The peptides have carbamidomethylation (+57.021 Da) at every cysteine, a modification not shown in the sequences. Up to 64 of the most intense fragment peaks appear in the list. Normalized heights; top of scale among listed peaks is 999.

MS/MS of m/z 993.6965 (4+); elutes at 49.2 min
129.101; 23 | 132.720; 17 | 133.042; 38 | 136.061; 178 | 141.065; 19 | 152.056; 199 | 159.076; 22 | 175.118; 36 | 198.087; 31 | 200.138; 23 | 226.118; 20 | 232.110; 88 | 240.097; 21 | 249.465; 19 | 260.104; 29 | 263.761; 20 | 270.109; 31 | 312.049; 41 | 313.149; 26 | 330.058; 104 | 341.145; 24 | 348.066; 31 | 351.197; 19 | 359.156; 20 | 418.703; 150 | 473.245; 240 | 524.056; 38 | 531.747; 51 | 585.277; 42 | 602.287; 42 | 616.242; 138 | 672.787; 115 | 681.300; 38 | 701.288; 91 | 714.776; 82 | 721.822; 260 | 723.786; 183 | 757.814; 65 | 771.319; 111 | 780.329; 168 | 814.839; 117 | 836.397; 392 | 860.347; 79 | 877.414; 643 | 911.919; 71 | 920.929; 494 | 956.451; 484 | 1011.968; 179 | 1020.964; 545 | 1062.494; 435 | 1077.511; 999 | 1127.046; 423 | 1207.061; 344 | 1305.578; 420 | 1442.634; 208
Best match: ASGPPGNEHLY(ph)ENLCVLEASPTLHGGEPEPHEGPGSR (85%); else something else (15%)
Chemical formula: C166H252N49O61PS
Error: -0.3 ppm
Explained intensity: 84%
Bond coverage: 17 of 36
Source protein: Docking protein 3 (DOK3, Q7L591)
Position in protein: 388-424
Protein's organism: Homo sapiens
Precursor neutral mass: 3970.757 Da
Peak assignments: 133.042 = imm(C(cam)), 141.065 = b2-H2O, 159.076 = b2, 175.118 = y1, 198.087 = b3-H2O, 232.110 = int. CV-CO, 260.104 = int. CV, 313.149 = b4, 341.145 = int. GGEP, 418.703 = y8²⁺, 473.245 = y5, 531.747 = y10²⁺, 585.277 = y17³⁺, 602.287 = y6, 714.776 = b13-H2O²⁺, 721.822 = y14²⁺, 723.786 = b13²⁺, 771.319 = b14-H2O²⁺, 780.329 = b14²⁺, 836.397 = y8, 860.347 = b15²⁺, 877.414 = y17²⁺, 911.919 = y18-H2O²⁺, 920.929 = y18²⁺, 956.451 = y19²⁺, 1011.968 = y20-H2O²⁺, 1020.964 = y20²⁺, 1062.494 = y10, 1077.511 = y21²⁺, 1127.046 = y22²⁺, 1207.061 = y23²⁺, 1305.578 = y13, 1442.634 = y14

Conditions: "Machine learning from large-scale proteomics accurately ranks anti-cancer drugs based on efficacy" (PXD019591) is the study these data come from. Source organism: Homo sapiens. The sample: material: cancer cell line. Peptides were generated by digestion with trypsin. Run on Q Exactive Plus.